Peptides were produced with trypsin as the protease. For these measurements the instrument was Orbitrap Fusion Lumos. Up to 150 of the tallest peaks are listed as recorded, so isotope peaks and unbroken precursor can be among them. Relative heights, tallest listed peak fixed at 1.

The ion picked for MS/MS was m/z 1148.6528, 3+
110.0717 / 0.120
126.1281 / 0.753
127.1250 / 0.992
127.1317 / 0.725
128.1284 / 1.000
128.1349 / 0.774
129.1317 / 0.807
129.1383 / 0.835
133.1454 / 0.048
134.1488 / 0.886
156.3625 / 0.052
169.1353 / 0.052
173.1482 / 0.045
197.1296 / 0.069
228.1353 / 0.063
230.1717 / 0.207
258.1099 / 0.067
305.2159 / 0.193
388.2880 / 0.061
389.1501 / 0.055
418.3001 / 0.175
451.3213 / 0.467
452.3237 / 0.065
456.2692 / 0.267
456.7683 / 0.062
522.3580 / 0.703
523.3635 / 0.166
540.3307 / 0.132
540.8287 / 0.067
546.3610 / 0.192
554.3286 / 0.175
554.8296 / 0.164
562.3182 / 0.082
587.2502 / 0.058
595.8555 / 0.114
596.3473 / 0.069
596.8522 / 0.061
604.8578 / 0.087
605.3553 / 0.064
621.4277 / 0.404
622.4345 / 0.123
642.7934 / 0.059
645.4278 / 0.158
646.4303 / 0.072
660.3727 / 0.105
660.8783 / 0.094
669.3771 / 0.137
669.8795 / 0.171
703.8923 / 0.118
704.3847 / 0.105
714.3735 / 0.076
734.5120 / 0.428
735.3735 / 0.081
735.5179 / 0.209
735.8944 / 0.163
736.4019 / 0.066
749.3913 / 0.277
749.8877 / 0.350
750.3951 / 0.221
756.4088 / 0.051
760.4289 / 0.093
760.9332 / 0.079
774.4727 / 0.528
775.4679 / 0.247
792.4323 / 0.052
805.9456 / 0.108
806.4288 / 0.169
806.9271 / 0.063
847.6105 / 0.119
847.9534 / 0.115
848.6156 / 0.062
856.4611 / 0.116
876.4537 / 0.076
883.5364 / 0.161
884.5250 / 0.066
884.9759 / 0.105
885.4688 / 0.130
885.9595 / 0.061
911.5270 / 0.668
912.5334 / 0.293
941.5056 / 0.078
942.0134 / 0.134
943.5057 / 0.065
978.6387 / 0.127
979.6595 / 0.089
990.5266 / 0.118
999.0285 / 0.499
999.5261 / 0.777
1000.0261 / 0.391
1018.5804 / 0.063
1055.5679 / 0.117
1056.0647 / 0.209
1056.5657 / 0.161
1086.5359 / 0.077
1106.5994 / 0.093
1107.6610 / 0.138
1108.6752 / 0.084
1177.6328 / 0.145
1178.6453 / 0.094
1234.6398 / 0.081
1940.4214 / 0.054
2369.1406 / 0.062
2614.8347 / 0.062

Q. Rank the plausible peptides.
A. [+304.2071]-LQVEHPVTEC[+57.0215]ITGLDLVQEMILVAK[+304.2071] (confidence 99%)

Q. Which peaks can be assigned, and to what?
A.
451.3213	y1
522.3580	y2
621.4277	y3
734.5120	y4
847.6105	y5
978.6387	y6
418.3001	b1
546.3610	b2
645.4278	b3
774.4727	b4
911.5270	b5
456.2692	b5(2+)
1107.6610	b7
554.3286	b7(2+)
604.8578	b8(2+)
669.3771	b9(2+)
749.3913	b10(2+)
805.9456	b11(2+)
856.4611	b12(2+)
884.9759	b13(2+)
941.5056	b14(2+)
999.0285	b15(2+)
1055.5679	b16(2+)
595.8555	b8-H2O(2+)
596.3473	b8-NH3(2+)
660.3727	b9-H2O(2+)
876.4537	b13-NH3(2+)
990.5266	b15-NH3(2+)
883.5364	a5
169.1353	internal PV-CO
197.1296	internal PV
228.1353	internal QV
258.1099	internal QE
389.1501	internal QEM
587.2502	internal PVTEC[+57.0215]
110.0717	immonium H
305.2159	intact tag
126.1281	tag reporter
127.1250	tag reporter
127.1317	tag reporter
128.1284	tag reporter
128.1349	tag reporter
129.1317	tag reporter
129.1383	tag reporter
133.1454	tag reporter
134.1488	tag reporter
452.3237	y1+i
456.7683	b5(2+)+i
523.3635	y2+i
554.8296	b7(2+)+i
596.8522	b8-NH3(2+)+i
605.3553	b8(2+)+i
622.4345	y3+i
646.4303	b3+i
660.8783	b9-H2O(2+)+i
669.8795	b9(2+)+i
735.5179	y4+i
749.8877	b10(2+)+i
750.3951	b10(2+)+2i
848.6156	y5+i
912.5334	b5+i
942.0134	b14(2+)+i
999.5261	b15(2+)+i
1000.0261	b15(2+)+2i
1056.0647	b16(2+)+i
1056.5657	b16(2+)+2i

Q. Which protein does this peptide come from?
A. Propionyl-CoA carboxylase alpha chain, mitochondrial (Pcca, Q91ZA3), residues 350 to 374.

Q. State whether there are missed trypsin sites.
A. None were missed.

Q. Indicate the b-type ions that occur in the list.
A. b1, b2, b3, b4, b5, b7, b8, b9, b10, b11, b12, b13, b14, b15 and b16.